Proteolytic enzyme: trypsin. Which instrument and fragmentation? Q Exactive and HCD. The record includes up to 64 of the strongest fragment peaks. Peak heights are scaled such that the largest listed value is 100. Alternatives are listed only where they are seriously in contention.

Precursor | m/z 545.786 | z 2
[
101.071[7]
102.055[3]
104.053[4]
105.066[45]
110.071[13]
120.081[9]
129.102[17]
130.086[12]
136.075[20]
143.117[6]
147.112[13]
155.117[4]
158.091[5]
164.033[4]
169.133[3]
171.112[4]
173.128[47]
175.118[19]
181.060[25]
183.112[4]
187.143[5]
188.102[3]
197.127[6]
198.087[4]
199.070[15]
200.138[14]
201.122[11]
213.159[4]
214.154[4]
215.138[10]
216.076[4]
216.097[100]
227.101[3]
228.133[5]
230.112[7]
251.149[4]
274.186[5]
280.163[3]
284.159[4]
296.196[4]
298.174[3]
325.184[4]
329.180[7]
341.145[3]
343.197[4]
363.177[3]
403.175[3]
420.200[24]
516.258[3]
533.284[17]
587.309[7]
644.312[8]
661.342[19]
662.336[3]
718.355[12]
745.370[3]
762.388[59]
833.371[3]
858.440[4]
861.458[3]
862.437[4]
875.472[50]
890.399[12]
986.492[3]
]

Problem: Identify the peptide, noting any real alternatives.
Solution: SQITQLGGMR
Estimated confidence: 99%
Other possibilities: none

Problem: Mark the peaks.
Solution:
216.10: b2
762.39: y7
875.47: y8
420.20: y4
175.12: y1
661.34: y6
533.28: y5
199.07: b2-NH3
215.14: internal IT
644.31: y6-NH3
101.07: imm. Q
230.11: internal TQ
329.18: b3
197.13: internal IT-H2O
143.12: internal LG-CO
158.09: y1-NH3
187.14: internal IT-CO
228.13: internal LGG
343.20: internal QIT
198.09: b2-H2O
171.11: internal LG
858.44: y8-NH3
104.05: imm. M
325.18: internal QIT-H2O
188.10: a2
403.18: y4-NH3
363.18: y3
516.26: y5-NH3

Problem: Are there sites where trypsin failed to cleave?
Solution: The peptide contains none.

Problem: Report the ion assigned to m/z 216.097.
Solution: m/z 216.097, ion b2, the first 2 residues (SQ), charge 1+.